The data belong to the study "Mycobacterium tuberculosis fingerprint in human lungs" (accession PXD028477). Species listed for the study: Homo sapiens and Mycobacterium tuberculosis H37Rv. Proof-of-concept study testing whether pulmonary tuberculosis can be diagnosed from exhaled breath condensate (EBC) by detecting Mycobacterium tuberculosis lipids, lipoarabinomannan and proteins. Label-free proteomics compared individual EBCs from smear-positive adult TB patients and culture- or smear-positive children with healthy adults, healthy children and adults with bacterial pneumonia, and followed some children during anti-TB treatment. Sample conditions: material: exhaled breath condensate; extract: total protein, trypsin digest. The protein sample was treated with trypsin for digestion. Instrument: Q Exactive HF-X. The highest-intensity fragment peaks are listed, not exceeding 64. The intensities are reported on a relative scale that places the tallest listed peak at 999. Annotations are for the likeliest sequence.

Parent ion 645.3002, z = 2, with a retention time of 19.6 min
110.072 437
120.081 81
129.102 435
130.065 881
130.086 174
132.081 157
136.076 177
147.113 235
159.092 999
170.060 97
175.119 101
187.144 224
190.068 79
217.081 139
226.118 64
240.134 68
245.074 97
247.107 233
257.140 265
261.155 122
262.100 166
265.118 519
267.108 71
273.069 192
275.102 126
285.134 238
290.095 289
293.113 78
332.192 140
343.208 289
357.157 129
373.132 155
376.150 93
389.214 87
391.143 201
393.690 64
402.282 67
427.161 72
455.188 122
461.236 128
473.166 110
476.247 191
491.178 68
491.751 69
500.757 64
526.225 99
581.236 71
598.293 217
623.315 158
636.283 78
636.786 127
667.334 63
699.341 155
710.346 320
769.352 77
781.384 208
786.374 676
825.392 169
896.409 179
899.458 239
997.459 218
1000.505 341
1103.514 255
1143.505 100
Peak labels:
110.072	H immonium
129.102	y1-H2O
130.086	y1-NH3
147.113	y1
159.092	W immonium
261.155	y2
262.100	a2
267.108	int(HE)
290.095	b2
332.192	y3
373.132	b3-H2O
391.143	b3
393.690	y7²⁺
455.188	int(STHE)
461.236	y4
491.751	y9-H2O²⁺
500.757	y9²⁺
598.293	y5
636.786	prec-NH3²⁺
699.341	y6
769.352	y7-NH3
786.374	y7
899.458	y8
1000.505	y9
1103.514	y10
Shortlist:
* WCTISTHEANK (confidence 99%)
Mods: none | Molecular formula: C55H84N16O18S | Theoretical neutral mass: 1288.5870 Da | Error: -0.9 ppm | Explained intensity: 48% | Bond coverage: 10 of 10 | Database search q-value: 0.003 | From protein: Serotransferrin (TF, Q29443) | Residues: 27-37 | Measured neutral mass: 1288.586 Da | Order not shown by the fragments: none